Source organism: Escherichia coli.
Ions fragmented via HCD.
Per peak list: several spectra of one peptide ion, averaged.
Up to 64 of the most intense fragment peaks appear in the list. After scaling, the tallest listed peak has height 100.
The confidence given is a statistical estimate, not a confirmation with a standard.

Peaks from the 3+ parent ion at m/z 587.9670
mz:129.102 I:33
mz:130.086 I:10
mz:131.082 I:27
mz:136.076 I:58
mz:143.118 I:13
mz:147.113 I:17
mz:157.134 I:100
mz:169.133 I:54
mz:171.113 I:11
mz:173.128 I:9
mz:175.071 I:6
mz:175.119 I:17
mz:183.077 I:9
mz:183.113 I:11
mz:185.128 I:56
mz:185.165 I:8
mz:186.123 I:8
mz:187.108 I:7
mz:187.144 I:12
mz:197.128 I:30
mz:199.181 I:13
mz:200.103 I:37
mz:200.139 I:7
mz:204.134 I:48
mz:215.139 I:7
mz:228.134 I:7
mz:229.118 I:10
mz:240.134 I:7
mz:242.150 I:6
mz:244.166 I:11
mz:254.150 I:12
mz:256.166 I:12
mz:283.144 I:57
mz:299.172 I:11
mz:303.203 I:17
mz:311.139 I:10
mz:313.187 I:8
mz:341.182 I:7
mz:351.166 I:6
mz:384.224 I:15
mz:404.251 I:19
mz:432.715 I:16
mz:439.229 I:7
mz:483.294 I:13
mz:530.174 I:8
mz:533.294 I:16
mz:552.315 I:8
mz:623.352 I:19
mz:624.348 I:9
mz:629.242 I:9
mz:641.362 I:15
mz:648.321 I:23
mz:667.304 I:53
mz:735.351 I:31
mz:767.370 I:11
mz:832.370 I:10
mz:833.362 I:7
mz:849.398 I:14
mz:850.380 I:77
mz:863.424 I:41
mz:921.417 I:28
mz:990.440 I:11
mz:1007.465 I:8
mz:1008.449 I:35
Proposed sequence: AIAQVGTISAN(deam)SDETVGK
Assignment confidence: 0.99
Calculated mass: 1760.8792 Da; Intensity explained: 58%; Species: Escherichia coli
Peak assignments: {"y(1)-18": 129.102, "y(1)-17": 130.086, "y(1)": 147.113, "a(2)": 157.134, "b(2)": 185.128, "y(2)-18": 186.123, "y(2)-17": 187.108, "internal-TI-28": 187.144, "internal-TI-18": 197.128, "internal-AQ": 200.103, "internal-QV-28": 200.139, "y(2)": 204.134, "internal-TI": 215.139, "internal-QV": 228.134, "b(3)": 256.166, "internal-AQV": 299.172, "y(3)": 303.203, "internal-IAQ": 313.187, "b(4)": 384.224, "y(4)": 404.251, "b(5)": 483.294, "y(5)": 533.294, "b(7)-18": 623.352, "b(7)-18 M+1": 624.348, "b(7)": 641.362, "y(6)": 648.321, "y(7)": 735.351, "y(8)-18": 832.370, "y(8)-18 M+1": 833.362, "y(8)": 850.380, "y(9)": 921.417, "y(10)-18": 990.440, "y(10)": 1008.449}